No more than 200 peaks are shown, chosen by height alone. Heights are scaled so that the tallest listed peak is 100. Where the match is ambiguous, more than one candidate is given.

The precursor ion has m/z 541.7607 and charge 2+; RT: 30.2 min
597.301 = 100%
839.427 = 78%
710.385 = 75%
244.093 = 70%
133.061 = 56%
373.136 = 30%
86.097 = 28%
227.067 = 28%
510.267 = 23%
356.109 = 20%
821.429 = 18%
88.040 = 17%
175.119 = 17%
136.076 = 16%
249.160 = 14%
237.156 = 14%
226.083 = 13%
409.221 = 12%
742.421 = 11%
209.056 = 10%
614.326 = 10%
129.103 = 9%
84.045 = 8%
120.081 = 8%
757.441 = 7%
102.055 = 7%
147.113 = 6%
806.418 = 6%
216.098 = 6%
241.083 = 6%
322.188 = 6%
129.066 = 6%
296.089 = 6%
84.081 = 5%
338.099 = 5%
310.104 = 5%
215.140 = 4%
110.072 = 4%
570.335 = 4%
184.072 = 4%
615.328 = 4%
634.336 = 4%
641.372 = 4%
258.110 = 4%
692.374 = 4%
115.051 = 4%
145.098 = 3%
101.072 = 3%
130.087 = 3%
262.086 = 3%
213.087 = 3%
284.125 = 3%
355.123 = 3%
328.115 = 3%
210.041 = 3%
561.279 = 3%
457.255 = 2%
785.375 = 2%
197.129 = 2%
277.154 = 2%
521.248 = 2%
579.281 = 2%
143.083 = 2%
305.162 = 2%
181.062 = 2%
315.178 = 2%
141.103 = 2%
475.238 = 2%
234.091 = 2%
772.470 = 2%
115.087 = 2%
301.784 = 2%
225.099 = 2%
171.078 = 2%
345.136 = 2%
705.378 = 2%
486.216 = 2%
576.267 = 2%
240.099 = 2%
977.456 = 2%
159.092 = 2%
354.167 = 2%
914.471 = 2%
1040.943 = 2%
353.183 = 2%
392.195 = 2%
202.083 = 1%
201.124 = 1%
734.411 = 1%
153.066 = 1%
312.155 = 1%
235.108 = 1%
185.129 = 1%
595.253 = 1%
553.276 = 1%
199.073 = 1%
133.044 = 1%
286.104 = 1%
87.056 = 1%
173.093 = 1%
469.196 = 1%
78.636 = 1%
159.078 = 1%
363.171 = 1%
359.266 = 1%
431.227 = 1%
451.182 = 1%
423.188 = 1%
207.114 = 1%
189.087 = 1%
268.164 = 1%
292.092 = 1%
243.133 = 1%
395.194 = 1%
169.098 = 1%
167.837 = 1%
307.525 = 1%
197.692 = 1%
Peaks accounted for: 84.045 Imm-E-H2O, 86.097 Imm-L/I, 88.040 a1, 101.072 Imm-Q, 102.055 Imm-E, 120.081 Imm-F, 171.078 ST-H2O internal, 175.119 y1, 189.087 ST internal, 201.124 LS internal, 207.114 SF-CO internal, 215.140 EL-CO internal, 216.098 a2, 226.083 b2-H2O, 227.067 b2-NH3, 235.108 SF internal, 240.099 QE-H2O internal, 243.133 EL internal, 244.093 b2, 258.110 QE internal, 305.162 y2-NH3, 322.188 y2, 355.123 b3-H2O, 356.109 b3-NH3, 373.136 b3, 392.195 y3-NH3, 409.221 y3, 423.188 STSF internal, 469.196 b4-NH3, 475.238 y8-H2O^2, 486.216 b4, 510.267 y4, 597.301 y5, 692.374 y6-H2O, 710.385 y6, 839.427 y7
Best candidate: DQELSTSFR [99%]
Mods: none
Elemental formula: C45H71N13O18
Calculated mass: 1081.5040 Da
Precursor mass error: +2.6 ppm
Explained intensity: 63%
Species: Sordaria macrospora
Neutral mass: 1081.507 Da
Peptide ends: one end was not made by the enzyme
Order not fixed by the main ion series: D1-Q2

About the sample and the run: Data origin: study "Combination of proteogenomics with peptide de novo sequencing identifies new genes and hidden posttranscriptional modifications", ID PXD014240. Species sampled: Sordaria macrospora. Sample details: strain: R19027 (wild type); genotype: wild type; genome: PRJNA391581; material: mycelium; time: 7 days; medium: BMM liquid medium; method: trypsin digestion, pH 8. Proteolytic enzyme: trypsin.